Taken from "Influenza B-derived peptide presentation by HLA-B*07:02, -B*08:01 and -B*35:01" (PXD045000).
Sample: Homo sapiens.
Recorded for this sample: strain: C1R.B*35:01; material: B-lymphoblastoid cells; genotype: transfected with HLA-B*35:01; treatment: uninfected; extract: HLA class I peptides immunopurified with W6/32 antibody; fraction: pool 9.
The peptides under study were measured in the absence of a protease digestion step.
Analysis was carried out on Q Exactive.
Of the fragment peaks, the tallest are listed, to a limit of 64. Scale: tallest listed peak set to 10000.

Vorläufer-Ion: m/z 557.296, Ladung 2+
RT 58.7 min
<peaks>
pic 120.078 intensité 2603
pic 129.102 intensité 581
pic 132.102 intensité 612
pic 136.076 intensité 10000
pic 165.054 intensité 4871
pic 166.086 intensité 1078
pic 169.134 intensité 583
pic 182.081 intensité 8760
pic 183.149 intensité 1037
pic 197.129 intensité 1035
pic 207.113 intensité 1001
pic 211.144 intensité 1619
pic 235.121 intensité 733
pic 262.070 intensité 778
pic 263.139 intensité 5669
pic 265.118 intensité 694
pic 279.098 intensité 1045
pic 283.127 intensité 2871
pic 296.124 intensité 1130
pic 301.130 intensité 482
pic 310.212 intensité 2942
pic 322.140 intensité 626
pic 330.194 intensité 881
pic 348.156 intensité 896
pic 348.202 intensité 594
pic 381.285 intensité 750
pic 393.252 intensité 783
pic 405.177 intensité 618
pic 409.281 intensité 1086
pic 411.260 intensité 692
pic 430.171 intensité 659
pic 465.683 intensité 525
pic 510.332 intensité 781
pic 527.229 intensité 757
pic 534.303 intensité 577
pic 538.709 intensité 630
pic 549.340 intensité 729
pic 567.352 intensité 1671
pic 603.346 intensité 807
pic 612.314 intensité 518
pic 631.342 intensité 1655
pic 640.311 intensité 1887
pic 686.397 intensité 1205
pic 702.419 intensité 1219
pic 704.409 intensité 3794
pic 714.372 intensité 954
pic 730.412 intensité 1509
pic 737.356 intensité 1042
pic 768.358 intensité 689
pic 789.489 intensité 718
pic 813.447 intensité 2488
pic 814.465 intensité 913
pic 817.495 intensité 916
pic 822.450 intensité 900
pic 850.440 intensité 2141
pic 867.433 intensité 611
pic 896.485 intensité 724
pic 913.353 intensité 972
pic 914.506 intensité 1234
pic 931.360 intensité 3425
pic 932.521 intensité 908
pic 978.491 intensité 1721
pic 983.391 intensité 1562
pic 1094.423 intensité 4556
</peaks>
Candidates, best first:
1. VPLVTGYTTY	0.99
Chemical formula: C53H80N10O16; Monoisotopic mass: 1112.5754 Da; Bond coverage: 8 of 9; Species: Homo sapiens; Measured neutral mass: 1112.577 Da
Peak labels:
<peaks>
pic 120.078 intensité 2603 [none]
pic 129.102 intensité 581 [none]
pic 132.102 intensité 612 [none]
pic 136.076 intensité 10000 [Y immonium]
pic 165.054 intensité 4871 [none]
pic 166.086 intensité 1078 [none]
pic 169.134 intensité 583 [a2]
pic 182.081 intensité 8760 [y1]
pic 183.149 intensité 1037 [none]
pic 197.129 intensité 1035 [b2]
pic 207.113 intensité 1001 [none]
pic 211.144 intensité 1619 [none]
pic 235.121 intensité 733 [none]
pic 262.070 intensité 778 [none]
pic 263.139 intensité 5669 [none]
pic 265.118 intensité 694 [y2-H2O]
pic 279.098 intensité 1045 [none]
pic 283.127 intensité 2871 [y2]
pic 296.124 intensité 1130 [none]
pic 301.130 intensité 482 [none]
pic 310.212 intensité 2942 [b3]
pic 322.140 intensité 626 [TGY internal]
pic 330.194 intensité 881 [none]
pic 348.156 intensité 896 [none]
pic 348.202 intensité 594 [none]
pic 381.285 intensité 750 [a4]
pic 393.252 intensité 783 [none]
pic 405.177 intensité 618 [none]
pic 409.281 intensité 1086 [b4]
pic 411.260 intensité 692 [PLVT internal]
pic 430.171 intensité 659 [none]
pic 465.683 intensité 525 [none]
pic 510.332 intensité 781 [b5]
pic 527.229 intensité 757 [none]
pic 534.303 intensité 577 [none]
pic 538.709 intensité 630 [none]
pic 549.340 intensité 729 [b6-H2O]
pic 567.352 intensité 1671 [b6]
pic 603.346 intensité 807 [none]
pic 612.314 intensité 518 [none]
pic 631.342 intensité 1655 [PLVTGY internal]
pic 640.311 intensité 1887 [none]
pic 686.397 intensité 1205 [none]
pic 702.419 intensité 1219 [a7]
pic 704.409 intensité 3794 [none]
pic 714.372 intensité 954 [none]
pic 730.412 intensité 1509 [b7]
pic 737.356 intensité 1042 [none]
pic 768.358 intensité 689 [none]
pic 789.489 intensité 718 [none]
pic 813.447 intensité 2488 [b8-H2O]
pic 814.465 intensité 913 [none]
pic 817.495 intensité 916 [none]
pic 822.450 intensité 900 [none]
pic 850.440 intensité 2141 [none]
pic 867.433 intensité 611 [none]
pic 896.485 intensité 724 [none]
pic 913.353 intensité 972 [none]
pic 914.506 intensité 1234 [b9-H2O]
pic 931.360 intensité 3425 [none]
pic 932.521 intensité 908 [none]
pic 978.491 intensité 1721 [none]
pic 983.391 intensité 1562 [none]
pic 1094.423 intensité 4556 [none]
</peaks>
Likely co-fragmented peptide: HPLSVLGINY/2 at m/z 556.81, with b2 235.121, y2 296.124, b3 348.202, b5 534.303, b7 704.409, b8 817.495